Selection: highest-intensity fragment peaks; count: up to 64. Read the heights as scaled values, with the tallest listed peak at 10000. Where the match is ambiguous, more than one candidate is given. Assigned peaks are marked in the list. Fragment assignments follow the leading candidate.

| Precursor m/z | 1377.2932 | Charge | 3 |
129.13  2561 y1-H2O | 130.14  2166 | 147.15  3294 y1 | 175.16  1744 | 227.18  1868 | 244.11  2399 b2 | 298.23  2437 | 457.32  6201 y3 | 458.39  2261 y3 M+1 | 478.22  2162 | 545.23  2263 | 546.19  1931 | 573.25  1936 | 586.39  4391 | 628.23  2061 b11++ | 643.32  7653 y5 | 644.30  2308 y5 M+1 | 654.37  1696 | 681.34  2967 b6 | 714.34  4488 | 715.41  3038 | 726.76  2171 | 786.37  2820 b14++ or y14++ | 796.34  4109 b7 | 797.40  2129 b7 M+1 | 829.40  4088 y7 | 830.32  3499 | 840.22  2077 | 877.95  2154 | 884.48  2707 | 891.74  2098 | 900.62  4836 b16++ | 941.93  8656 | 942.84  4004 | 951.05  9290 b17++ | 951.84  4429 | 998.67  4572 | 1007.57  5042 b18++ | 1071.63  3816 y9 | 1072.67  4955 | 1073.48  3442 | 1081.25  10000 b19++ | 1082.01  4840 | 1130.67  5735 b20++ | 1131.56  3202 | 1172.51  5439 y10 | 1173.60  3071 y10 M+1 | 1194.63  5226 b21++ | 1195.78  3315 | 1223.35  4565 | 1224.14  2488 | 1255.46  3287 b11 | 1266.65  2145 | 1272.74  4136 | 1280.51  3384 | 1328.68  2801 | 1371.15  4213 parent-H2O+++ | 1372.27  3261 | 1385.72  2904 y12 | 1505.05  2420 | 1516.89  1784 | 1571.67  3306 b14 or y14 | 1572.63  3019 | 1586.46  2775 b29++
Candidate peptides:
* DQGSRHDSEQDNSDNNTIFVQGLGENVTIESVADYFK via the M+1 peak (prob. 85%)
* other (prob. 15%)
Mods: none | Monoisotopic mass: 4127.8581 Da | Cleavages seen: 18 of 36 | Source protein: RNA-binding protein FUS (FUS, P35637) | Protein positions: 270-306 | Taxon: Homo sapiens | Observed mass: 4128.858 Da (M+1 peak)

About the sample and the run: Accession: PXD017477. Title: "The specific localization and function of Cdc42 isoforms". The sample was taken from Homo sapiens. Digestion was done with trypsin. Instrument used: Orbitrap Fusion. Fragmentation used: HCD. Low-resolution MS/MS; allow 0.5 m/z on fragment masses.